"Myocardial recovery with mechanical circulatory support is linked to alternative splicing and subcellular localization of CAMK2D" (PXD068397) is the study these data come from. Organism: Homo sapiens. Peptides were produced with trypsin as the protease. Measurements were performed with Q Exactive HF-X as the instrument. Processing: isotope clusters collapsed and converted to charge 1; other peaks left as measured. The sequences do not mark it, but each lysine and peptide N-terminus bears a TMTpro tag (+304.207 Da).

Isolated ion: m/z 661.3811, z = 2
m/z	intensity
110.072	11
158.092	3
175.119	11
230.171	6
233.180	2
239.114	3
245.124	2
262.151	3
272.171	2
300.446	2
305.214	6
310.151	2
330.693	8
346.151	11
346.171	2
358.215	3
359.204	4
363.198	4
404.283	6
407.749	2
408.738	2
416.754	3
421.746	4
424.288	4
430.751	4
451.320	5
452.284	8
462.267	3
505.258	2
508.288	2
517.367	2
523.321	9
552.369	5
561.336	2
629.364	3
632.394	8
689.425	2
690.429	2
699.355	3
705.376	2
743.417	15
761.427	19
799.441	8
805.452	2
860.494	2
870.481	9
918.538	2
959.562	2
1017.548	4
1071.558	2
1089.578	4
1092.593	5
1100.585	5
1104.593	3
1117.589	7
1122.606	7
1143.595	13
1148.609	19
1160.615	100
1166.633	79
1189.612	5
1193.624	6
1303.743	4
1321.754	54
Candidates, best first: {"FAHTVVTSR": 0.99}
Backbone bonds with an ion: 7 of 8 | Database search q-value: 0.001 | From protein: Inter-alpha-trypsin inhibitor heavy chain H4 (ITIH4, Q14624) | Species: Homo sapiens | Measured neutral mass: 1320.748 Da | Order not shown by the fragments: H3-T4
Fragment matches:
y1+	175.119
y2+	262.151
y3+	363.198
y4+	462.267
y5+	561.336
y7+	799.441
y8+	870.481
b1+	452.284
b2+	523.321
b4+	761.427
b5+	860.494
b5++	430.751
b6+	959.562
y1-NH3+	158.092
y2-NH3+	245.124
y3-NH3+	346.171
b4-H2O+	743.417
b5-H2O++	421.746
a1+	424.288
parent+	1321.754
int(AHT)	310.151
immonium H	110.072
tag ion	305.214